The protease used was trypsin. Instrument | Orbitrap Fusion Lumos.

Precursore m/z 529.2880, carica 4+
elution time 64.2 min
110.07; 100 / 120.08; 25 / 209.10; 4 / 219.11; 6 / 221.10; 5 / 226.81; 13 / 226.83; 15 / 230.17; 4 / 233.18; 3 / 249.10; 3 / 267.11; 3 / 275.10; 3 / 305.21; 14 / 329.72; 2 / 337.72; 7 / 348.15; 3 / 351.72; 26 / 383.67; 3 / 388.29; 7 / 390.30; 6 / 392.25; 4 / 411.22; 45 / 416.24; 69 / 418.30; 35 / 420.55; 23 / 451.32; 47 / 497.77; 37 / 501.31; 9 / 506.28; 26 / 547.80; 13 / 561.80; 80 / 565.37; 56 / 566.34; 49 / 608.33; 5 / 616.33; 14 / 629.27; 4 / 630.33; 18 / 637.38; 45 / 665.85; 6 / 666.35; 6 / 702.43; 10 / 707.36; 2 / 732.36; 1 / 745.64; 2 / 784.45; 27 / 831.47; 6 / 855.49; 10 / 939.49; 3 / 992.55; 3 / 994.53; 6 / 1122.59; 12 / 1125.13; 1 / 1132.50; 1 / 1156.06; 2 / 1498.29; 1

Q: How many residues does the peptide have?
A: Its length is 12 residues.

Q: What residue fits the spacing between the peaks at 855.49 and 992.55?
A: A gap of 137.06 fits histidine (H), residue mass 137.06.

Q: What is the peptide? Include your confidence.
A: (+304.21)-LFHEYQHAFADK(+304.21)
Posterior probability: 99%
Also possible: -

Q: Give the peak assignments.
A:
immonium H 110.07
immonium F 120.08
int. HA 209.10
int. AF 219.11
int. HE-18 249.10
int. HE 267.11
tag ion 305.21
b3^2 351.72
a1 390.30
b4^2 416.24
b1 418.30
b7^3 420.55
y1 451.32
b5^2 497.77
b6^2 561.80
b2 565.37
y2 566.34
b7^2 630.33
y3 637.38
b8^2 665.85
b8^2 M+1 666.35
b3 702.43
y4 784.45
b4 831.47
y5 855.49
y6 992.55
b5 994.53
b6 1122.59